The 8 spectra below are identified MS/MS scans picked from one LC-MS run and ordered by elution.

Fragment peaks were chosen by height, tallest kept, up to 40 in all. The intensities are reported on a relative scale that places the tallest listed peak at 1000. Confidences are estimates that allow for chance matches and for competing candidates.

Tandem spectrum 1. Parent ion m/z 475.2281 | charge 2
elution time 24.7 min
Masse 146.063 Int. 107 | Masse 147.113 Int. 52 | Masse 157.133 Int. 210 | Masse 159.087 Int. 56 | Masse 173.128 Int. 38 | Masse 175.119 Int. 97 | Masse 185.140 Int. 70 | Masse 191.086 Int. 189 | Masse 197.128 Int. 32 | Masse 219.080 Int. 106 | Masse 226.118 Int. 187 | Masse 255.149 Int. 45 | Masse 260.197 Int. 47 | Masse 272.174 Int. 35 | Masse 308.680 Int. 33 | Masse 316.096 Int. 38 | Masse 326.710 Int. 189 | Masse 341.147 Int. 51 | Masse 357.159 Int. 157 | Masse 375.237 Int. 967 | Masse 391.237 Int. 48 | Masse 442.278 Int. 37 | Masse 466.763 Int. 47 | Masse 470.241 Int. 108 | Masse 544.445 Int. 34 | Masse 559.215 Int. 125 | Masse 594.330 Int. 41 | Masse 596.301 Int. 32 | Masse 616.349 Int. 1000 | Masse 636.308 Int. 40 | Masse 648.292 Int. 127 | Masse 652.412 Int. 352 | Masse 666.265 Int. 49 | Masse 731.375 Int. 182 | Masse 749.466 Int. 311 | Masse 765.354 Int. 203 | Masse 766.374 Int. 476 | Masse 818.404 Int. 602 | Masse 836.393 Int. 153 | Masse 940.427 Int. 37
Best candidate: MSDPQMIK
Est. probability: 99%
Peak labels: y1 at 147.113 | a2 at 191.086 | b2 at 219.080 | y2 at 260.197 | y5²⁺ at 308.680 | b3-H2O at 316.096 | int(DPQ) at 341.147 | int(PQM) at 357.159 | y3 at 391.237 | int(PQMI) at 470.241 | b5 at 559.215 | y5 at 616.349 | y6 at 731.375 | y7 at 818.404

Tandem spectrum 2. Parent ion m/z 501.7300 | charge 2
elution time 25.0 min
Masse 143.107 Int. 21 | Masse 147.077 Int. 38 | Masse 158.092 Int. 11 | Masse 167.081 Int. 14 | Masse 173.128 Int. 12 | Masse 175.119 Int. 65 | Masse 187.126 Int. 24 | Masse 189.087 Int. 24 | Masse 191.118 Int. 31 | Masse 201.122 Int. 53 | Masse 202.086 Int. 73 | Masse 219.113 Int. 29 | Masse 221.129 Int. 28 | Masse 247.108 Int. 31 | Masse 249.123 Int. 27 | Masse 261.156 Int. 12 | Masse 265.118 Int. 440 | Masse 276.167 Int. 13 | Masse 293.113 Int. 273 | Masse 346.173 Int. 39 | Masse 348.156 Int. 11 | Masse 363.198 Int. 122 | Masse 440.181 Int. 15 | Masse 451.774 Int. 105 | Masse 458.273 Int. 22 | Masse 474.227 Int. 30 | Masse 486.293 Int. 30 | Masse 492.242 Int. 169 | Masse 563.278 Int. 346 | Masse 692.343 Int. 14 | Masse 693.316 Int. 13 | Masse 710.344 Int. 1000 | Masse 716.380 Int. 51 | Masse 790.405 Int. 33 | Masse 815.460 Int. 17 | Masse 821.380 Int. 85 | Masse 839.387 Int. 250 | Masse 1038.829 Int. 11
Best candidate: YEFAESTR
Est. probability: 99%
Peak labels: y1-NH3 at 158.092 | y1 at 175.119 | int(ST) at 189.087 | int(FA-CO) at 191.118 | int(FA) at 219.113 | a2 at 265.118 | y2 at 276.167 | b2 at 293.113 | y3-NH3 at 346.173 | int(EFA) at 348.156 | y3 at 363.198 | b3 at 440.181 | y4-H2O at 474.227 | y4 at 492.242 | y5 at 563.278 | y6-NH3 at 693.316 | y6 at 710.344 | y7-H2O at 821.380 | y7 at 839.387

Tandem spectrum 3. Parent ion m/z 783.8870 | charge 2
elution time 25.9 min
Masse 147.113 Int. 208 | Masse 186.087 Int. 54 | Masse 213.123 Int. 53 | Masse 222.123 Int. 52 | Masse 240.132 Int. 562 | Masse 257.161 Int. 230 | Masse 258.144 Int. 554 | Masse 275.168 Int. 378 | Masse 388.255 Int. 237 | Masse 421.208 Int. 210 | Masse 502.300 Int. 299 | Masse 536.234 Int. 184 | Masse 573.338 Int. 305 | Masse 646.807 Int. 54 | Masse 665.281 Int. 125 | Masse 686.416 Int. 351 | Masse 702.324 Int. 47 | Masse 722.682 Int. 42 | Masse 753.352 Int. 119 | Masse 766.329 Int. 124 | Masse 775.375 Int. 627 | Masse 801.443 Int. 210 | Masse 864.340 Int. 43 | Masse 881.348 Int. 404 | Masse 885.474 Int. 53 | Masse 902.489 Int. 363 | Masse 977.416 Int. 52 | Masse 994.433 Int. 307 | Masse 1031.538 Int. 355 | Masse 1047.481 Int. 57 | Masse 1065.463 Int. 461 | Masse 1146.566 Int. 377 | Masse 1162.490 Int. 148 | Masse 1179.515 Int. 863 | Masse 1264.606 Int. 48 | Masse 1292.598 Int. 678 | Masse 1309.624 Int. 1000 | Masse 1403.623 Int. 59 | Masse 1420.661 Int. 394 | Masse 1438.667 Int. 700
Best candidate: KEYDETDLANIQK
Est. probability: 99%
Peak labels: y1 at 147.113 | int(AN) at 186.087 | b2-H2O at 240.132 | y2-H2O at 257.161 | b2 at 258.144 | y2 at 275.168 | y3 at 388.255 | b3 at 421.208 | y4 at 502.300 | b4 at 536.234 | y5 at 573.338 | b11²⁺ at 646.807 | b5 at 665.281 | y6 at 686.416 | b12-NH3²⁺ at 702.324 | b6 at 766.329 | p-NH3²⁺ at 775.375 | y7 at 801.443 | b7-NH3 at 864.340 | b7 at 881.348 | y8-NH3 at 885.474 | y8 at 902.489 | b8-NH3 at 977.416 | b8 at 994.433 | y9 at 1031.538 | b9 at 1065.463 | y10 at 1146.566 | b10-NH3 at 1162.490 | b10 at 1179.515 | a11 at 1264.606 | b11 at 1292.598 | y11 at 1309.624 | b12-NH3 at 1403.623 | b12 at 1420.661 | y12 at 1438.667

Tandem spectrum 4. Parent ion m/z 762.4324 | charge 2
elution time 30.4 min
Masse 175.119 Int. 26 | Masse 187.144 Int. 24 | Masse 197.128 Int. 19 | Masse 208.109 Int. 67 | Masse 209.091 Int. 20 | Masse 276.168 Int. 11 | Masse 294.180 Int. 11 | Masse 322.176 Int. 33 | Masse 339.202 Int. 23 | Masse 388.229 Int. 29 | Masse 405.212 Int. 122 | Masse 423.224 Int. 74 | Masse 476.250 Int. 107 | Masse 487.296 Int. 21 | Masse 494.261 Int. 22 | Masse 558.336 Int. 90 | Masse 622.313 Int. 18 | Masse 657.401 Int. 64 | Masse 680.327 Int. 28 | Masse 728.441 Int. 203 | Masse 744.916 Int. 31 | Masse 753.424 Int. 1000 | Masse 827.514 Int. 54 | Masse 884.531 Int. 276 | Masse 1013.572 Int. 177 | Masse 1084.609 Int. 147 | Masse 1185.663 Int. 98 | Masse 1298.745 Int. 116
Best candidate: QPLTAEGVAVAVNVR
Est. probability: 99%
Peak labels: y1 at 175.119 | b2-H2O at 208.109 | b2-NH3 at 209.091 | b3-NH3 at 322.176 | b3 at 339.202 | y3 at 388.229 | b4-NH3 at 423.224 | y4 at 487.296 | b5-NH3 at 494.261 | y5 at 558.336 | b6-H2O at 622.313 | y6 at 657.401 | b7-NH3 at 680.327 | y7 at 728.441 | p-H2O²⁺ at 753.424 | y8 at 827.514 | y9 at 884.531 | y10 at 1013.572 | y11 at 1084.609 | y12 at 1185.663 | y13 at 1298.745

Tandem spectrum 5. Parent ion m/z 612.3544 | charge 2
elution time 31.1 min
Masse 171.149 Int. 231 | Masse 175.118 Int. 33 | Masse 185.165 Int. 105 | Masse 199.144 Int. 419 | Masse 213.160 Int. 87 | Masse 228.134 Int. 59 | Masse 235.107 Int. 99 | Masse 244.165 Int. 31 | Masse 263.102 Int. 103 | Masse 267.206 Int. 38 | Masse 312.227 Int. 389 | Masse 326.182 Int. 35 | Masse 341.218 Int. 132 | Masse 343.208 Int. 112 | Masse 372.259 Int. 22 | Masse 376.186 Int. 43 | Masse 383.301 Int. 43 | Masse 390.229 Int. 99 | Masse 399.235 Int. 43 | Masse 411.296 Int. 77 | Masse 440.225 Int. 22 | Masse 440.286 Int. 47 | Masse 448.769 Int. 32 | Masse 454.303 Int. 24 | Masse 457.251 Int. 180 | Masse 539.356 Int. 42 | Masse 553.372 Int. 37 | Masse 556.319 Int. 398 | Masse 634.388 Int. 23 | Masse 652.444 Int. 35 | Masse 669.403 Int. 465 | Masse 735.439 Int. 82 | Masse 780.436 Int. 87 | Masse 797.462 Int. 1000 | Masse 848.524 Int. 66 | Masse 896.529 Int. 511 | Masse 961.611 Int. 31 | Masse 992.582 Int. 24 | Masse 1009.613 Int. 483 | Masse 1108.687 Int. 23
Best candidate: DFLLTYVKPK
Est. probability: 90%
Peak labels: a2 at 235.107 | y2 at 244.165 | b2 at 263.102 | y3 at 372.259 | b3 at 376.186 | y4-NH3 at 454.303 | y5 at 634.388 | y6 at 735.439 | y7 at 848.524 | y8 at 961.611 | y9 at 1108.687

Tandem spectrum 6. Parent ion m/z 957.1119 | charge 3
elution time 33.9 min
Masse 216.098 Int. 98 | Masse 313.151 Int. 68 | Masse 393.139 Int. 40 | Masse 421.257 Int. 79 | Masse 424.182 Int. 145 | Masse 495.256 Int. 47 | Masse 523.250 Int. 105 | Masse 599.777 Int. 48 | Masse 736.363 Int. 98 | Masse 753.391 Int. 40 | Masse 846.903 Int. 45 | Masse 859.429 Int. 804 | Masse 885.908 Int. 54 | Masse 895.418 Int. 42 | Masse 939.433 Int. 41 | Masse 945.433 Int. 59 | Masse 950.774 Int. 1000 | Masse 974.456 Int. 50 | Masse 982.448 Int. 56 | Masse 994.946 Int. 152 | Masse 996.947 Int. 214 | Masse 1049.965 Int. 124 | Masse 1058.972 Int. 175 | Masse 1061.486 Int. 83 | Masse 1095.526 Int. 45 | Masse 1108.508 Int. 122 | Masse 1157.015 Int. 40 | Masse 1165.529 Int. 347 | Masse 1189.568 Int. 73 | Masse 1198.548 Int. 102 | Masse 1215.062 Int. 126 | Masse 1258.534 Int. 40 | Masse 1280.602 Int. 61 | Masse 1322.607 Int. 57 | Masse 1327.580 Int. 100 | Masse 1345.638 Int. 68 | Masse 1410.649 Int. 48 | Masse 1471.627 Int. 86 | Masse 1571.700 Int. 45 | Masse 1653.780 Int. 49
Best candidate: QPSQVNVQSMAQMIEHSDPPEDVFR
Est. probability: 99%
Peak labels: int(SQ) at 216.098 | b3 at 313.151 | y3 at 421.257 | b4-NH3 at 424.182 | b5-NH3 at 523.250 | y10²⁺ at 599.777 | b7-NH3 at 736.363 | b7 at 753.391 | y7 at 859.429 | y15²⁺ at 885.908 | b17-H2O²⁺ at 939.433 | y8 at 974.456 | y17²⁺ at 994.946 | b18-H2O²⁺ at 996.947 | y18-H2O²⁺ at 1049.965 | y18²⁺ at 1058.972 | y9 at 1061.486 | y19²⁺ at 1108.508 | y20-NH3²⁺ at 1157.015 | y20²⁺ at 1165.529 | y10 at 1198.548 | y21²⁺ at 1215.062 | b12-H2O at 1280.602 | y23²⁺ at 1322.607 | y11 at 1327.580 | y13 at 1571.700 | b15-H2O at 1653.780

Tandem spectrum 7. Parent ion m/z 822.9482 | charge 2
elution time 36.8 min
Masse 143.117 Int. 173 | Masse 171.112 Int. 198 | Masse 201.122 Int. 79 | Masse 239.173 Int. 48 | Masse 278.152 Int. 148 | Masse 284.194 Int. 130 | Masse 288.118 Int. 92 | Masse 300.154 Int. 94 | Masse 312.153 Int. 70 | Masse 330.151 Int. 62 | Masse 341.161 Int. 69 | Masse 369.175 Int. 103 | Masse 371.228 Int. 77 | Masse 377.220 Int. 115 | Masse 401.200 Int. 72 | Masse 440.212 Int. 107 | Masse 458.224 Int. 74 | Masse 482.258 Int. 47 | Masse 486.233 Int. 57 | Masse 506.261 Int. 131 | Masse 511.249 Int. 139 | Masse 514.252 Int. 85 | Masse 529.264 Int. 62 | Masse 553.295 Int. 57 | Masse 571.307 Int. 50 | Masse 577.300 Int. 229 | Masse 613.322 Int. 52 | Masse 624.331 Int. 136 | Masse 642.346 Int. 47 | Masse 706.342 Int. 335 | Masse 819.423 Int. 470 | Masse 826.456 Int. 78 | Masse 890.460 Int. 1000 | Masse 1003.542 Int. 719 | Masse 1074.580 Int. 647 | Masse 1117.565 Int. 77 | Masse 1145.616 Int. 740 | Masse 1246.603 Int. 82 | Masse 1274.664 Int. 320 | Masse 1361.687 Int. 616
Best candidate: GLLSEAALALEAEVMK
Est. probability: 99%
Peak labels: a2 at 143.117 | b2 at 171.112 | int(LS) at 201.122 | y2 at 278.152 | b3 at 284.194 | int(SEA) at 288.118 | int(AEV) at 300.154 | b4 at 371.228 | y3 at 377.220 | int(LSEA) at 401.200 | b5-H2O at 482.258 | y4 at 506.261 | b6-H2O at 553.295 | b6 at 571.307 | y5 at 577.300 | b7-H2O at 624.331 | b7 at 642.346 | y6 at 706.342 | y7 at 819.423 | b9 at 826.456 | y8 at 890.460 | y9 at 1003.542 | y10 at 1074.580 | y11 at 1145.616 | y12 at 1274.664 | y13 at 1361.687

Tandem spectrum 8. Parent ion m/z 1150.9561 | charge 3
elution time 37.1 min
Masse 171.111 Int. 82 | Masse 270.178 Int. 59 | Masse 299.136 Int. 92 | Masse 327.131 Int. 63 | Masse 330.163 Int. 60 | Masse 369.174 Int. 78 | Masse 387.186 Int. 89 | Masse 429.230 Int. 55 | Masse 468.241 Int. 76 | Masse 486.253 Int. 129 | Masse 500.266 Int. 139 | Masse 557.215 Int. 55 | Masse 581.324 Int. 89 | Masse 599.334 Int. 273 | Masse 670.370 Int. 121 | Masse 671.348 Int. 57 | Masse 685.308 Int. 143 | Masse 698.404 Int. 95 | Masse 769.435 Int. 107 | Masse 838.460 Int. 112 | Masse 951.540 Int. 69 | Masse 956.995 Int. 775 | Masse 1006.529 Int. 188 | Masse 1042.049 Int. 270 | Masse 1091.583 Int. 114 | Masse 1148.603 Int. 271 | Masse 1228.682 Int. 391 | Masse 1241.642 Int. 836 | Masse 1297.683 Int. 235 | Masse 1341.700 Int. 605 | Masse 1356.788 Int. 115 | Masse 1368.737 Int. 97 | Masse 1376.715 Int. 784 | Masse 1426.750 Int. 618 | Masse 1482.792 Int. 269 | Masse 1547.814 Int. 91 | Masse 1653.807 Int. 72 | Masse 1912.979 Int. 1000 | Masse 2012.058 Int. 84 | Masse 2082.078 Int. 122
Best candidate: VAVSEIVASIWNVAVPESQDKPPIQEFSGILK
Est. probability: 90%
Peak labels: b2 at 171.111 | b3 at 270.178 | int(SEI) at 330.163 | int(AVSE) at 387.186 | int(VSEI) at 429.230 | b5-H2O at 468.241 | b5 at 486.253 | int(PESQD) at 557.215 | b6-H2O at 581.324 | b6 at 599.334 | int(PESQDK) at 685.308 | b7 at 698.404 | b8 at 769.435 | b9-H2O at 838.460 | b10-H2O at 951.540 | y17²⁺ at 956.995 | y18²⁺ at 1006.529 | y19²⁺ at 1042.049 | y20²⁺ at 1091.583 | y21²⁺ at 1148.603 | y11 at 1228.682 | y22²⁺ at 1241.642 | y24²⁺ at 1341.700 | y12 at 1356.788 | b13 at 1368.737 | y26²⁺ at 1426.750 | y28²⁺ at 1547.814 | y17 at 1912.979 | y18 at 2012.058

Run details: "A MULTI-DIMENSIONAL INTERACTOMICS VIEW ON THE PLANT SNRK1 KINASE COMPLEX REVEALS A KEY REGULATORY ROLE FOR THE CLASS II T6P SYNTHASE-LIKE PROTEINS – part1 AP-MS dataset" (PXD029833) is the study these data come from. The sample originates from Arabidopsis thaliana. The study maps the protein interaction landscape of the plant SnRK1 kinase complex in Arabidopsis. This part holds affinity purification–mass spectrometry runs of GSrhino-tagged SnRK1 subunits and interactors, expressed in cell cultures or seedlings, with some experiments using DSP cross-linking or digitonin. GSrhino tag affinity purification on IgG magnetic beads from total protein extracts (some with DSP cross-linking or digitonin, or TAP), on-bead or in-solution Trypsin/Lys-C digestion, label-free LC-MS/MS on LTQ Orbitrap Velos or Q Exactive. Enzyme used for proteolysis: trypsin.